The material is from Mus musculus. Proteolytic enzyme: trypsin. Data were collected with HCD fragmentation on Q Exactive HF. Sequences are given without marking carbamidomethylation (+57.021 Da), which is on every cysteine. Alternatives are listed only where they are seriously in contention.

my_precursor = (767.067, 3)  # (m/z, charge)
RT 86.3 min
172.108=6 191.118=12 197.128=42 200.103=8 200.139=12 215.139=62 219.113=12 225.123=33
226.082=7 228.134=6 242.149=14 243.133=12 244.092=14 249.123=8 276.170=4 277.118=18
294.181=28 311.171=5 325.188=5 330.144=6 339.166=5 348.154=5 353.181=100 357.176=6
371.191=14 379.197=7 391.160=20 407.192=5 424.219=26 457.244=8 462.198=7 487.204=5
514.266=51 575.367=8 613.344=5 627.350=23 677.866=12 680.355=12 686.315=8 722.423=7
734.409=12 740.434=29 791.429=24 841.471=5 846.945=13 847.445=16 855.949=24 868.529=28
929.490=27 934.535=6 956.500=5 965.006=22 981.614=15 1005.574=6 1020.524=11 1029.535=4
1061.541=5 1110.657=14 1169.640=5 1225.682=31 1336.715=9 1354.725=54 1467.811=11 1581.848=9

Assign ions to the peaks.
y2 +FK = 294.18, y3 +Y = 457.24, y4 +G = 514.27, y5 +I = 627.35, y6 +L = 740.43, y7 +K = 868.53, y8 +I = 981.61, y9 +E = 1110.66, y10 +D = 1225.68, y10++ = 613.34, y11 +E = 1354.73, y11++ = 677.87, y12 +I = 1467.81, y12++ = 734.41, y13 +N = 1581.85, y13++ = 791.43, y14++ +E = 855.95, y15++ +F = 929.49, y16++ +A = 965.01, b2 +EL = 243.13, b3 +Q = 371.19, y2-H2O = 276.17, y4-NH3++ = 249.12, y11-H2O = 1336.72, y14-H2O++ = 846.95, y14-NH3++ = 847.45, y17-NH3++ = 1020.52, b2-H2O = 225.12, b3-H2O = 353.18, b4-H2O = 424.22, a2 = 215.14, QA-CO internal = 172.11, AF-CO internal = 191.12, QA internal = 200.10, NI-CO internal = 200.14, AF internal = 219.11, EN-H2O internal = 226.08, NI internal = 228.13, LQ internal = 242.15, EN internal = 244.09, FE internal = 277.12, AFE-H2O internal = 330.14, ENI-H2O internal = 339.17, AFE internal = 348.15, ENI internal = 357.18, FEN internal = 391.16, AFEN internal = 462.20, IEDE internal = 487.20

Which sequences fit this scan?
ELQAFENIEDEIKLIGYFK
Estimated probability: 0.99

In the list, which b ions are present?
b2 and b3.

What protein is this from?
Calsequestrin-1 (Casq1, O09165), residues 169 to 187.